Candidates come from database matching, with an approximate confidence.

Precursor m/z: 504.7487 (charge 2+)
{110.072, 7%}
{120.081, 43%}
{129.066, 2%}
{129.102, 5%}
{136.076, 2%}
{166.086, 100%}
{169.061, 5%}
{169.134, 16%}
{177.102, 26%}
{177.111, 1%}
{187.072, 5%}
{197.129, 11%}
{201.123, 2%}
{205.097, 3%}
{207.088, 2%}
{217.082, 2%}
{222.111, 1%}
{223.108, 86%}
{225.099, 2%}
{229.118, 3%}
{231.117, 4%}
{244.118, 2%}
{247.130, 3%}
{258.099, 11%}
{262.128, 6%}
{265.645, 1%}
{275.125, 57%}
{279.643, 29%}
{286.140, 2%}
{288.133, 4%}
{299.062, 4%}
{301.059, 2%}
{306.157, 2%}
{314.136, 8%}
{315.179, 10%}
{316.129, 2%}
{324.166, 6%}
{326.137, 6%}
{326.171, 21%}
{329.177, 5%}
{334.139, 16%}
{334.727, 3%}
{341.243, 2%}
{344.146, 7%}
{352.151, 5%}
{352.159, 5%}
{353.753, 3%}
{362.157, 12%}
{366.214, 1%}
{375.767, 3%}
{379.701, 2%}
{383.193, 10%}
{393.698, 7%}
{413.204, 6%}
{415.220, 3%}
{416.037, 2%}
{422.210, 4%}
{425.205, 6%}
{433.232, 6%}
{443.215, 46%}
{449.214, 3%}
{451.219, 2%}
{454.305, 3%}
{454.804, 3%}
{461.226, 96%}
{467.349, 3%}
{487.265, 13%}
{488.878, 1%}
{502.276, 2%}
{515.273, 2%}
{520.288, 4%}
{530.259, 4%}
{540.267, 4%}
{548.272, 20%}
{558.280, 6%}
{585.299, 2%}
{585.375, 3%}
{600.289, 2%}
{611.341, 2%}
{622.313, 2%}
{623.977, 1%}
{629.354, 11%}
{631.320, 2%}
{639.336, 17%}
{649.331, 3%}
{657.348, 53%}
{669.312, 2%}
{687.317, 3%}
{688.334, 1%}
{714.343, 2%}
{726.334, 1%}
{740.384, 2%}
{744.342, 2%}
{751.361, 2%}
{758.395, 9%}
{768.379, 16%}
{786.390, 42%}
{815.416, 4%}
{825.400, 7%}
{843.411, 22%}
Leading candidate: HHSVPVEGF
Conf.: 0.99
PTMs: none | Formula: C46H65N13O13
Matched peaks:
166.086: y1
223.108: y2
352.151: y3
451.219: y4
548.272: y5
275.125: b2
362.157: b3
461.226: b4
231.117: b4^2
558.280: b5
279.643: b5^2
657.348: b6
329.177: b6^2
786.390: b7
393.698: b7^2
843.411: b8
422.210: b8^2
205.097: y2-H2O
334.139: y3-H2O
530.259: y5-H2O
344.146: b3-H2O
443.215: b4-H2O
222.111: b4-H2O^2
540.267: b5-H2O
639.336: b6-H2O
768.379: b7-H2O
825.400: b8-H2O
413.204: b8-H2O^2
247.130: a2
433.232: a4
629.354: a6
758.395: a7
815.416: a8
169.061: internal EG-H2O
169.134: internal VP-CO
187.072: internal EG
197.129: internal VP
201.123: internal VE-CO
207.088: internal HS-H2O
225.099: internal HS
229.118: internal VE
286.140: internal VEG
306.157: internal HSV-H2O
324.166: internal HSV
326.171: internal PVE
383.193: internal PVEG
110.072: H immonium
120.081: F immonium

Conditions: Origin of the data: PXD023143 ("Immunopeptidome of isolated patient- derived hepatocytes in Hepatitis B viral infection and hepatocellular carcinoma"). Sample origin: Homo sapiens. Experimental condition: extract: HLA-I bound peptides (immunoprecipitation). The workflow contained no protease digestion step. The spectra come from Orbitrap Fusion Lumos, and fragmentation was by HCD.